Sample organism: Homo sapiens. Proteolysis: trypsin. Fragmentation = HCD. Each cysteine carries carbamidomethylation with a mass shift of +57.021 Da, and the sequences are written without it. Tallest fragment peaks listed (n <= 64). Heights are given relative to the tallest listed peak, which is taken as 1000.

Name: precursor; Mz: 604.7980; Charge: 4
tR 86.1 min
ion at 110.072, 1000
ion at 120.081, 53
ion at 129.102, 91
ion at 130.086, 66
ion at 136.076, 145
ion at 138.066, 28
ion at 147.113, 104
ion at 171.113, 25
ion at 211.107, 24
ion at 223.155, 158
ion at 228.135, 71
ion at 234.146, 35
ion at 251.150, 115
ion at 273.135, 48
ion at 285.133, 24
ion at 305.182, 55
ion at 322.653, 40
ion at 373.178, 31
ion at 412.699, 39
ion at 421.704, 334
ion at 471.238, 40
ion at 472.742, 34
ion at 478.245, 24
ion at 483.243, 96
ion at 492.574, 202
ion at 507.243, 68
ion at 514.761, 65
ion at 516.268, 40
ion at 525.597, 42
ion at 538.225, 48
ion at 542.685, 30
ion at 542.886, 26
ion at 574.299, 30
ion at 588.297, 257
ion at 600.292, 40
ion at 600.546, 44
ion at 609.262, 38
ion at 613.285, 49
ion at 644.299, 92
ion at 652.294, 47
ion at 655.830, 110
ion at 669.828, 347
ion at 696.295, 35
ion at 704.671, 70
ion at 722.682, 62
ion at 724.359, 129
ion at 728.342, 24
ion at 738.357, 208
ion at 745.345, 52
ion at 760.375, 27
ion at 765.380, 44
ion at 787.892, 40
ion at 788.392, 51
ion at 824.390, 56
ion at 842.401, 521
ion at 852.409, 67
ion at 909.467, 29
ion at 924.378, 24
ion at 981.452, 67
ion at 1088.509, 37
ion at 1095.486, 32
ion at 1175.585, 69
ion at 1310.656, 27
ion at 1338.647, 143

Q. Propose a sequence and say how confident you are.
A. HIVERYTEFYHVPTHSDASK (prob. 99%)

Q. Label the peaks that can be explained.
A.
immonium H 110.072
y8 842.401
b10^2 669.828
y8^2 421.704
b9^2 588.297
b11^2 738.357
b11^3 492.574
a2 223.155
immonium Y 136.076
b10 1338.647
b2 251.150
y1 147.113
y6 644.299
y1-18 129.102
b17^3 704.671
b9 1175.585
y5 507.243
y1-17 130.086
b8^2 514.761
y18^3 722.682
y8-18 824.390
y3 305.182
immonium F 120.081
y7 745.345
b12^2 M+1 788.392
int PTHSD 538.225
p-17^4 600.546
b12^3 525.597
b12^2 787.892
y6^2 322.653
y9^2 471.238
p-18^4 600.292
y8-18^2 412.699
int PTHSDA 609.262
y2 234.146
y7^2 373.178
y19^3 760.375
a10 1310.656
b18^3 728.342

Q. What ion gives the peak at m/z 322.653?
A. mz=322.653; ion=y6^2; description=the last 6 residues (HSDASK), charge 2+

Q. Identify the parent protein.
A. PDZ and LIM domain protein 5 (PDLIM5, Q96HC4), residues 242 to 261.

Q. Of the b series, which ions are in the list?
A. b2, b8, b9, b10, b11, b12, b17 and b18.